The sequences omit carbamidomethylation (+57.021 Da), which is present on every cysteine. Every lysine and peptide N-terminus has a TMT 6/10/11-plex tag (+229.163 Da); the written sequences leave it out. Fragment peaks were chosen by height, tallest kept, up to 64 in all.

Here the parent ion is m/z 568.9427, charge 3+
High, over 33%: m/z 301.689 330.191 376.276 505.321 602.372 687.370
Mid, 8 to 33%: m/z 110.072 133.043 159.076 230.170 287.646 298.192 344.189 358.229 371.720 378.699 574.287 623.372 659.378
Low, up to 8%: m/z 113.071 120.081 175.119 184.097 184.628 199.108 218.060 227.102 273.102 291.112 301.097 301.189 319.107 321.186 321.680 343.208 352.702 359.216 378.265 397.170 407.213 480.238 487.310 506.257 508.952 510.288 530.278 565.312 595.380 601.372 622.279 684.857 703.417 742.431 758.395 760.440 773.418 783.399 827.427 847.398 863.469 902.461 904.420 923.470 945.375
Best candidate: QM(+15.99)S(+79.97)LCGTPEK (confidence 0.99)
PTMs: oxidation on M2 and phosphorylation on S3
Chemical formula: C62[13C]8H120N15[15N]2O25PS2
Backbone bonds with an ion: 6 of 9
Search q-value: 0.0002
Protein match: Ubiquitin carboxyl-terminal hydrolase 24 (Usp24, B1AY13)
Observed mass: 1703.806 Da
Order taken from the database: M2-C5
Peak identities: {"133.043": "imm. C(cam)", "159.076": "internal GT", "199.108": "internal TP", "218.060": "internal CG", "227.102": "internal PE", "230.170": "tag ion", "301.097": "internal CGT-H2O", "301.689": "y3++", "319.107": "internal CGT", "343.208": "y4-H2O++", "358.229": "b1+", "371.720": "y5-H2O++", "376.276": "y1+", "487.310": "y2-H2O+", "505.321": "y2+", "574.287": "b3-H3PO4+", "602.372": "y3+", "687.370": "b4-H3PO4+", "703.417": "y4+", "742.431": "y5-H2O+", "760.440": "y5+", "847.398": "b5-H3PO4+", "902.461": "y6-H2O+", "904.420": "b6-H3PO4+", "945.375": "b5+"}

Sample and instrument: Organism of origin: Mus musculus. Experimental condition: material: liver; extract: phosphopeptides (IMAC enrichment). The digestion used trypsin. For these measurements the instrument was Q Exactive Plus and fragmentation was done by HCD.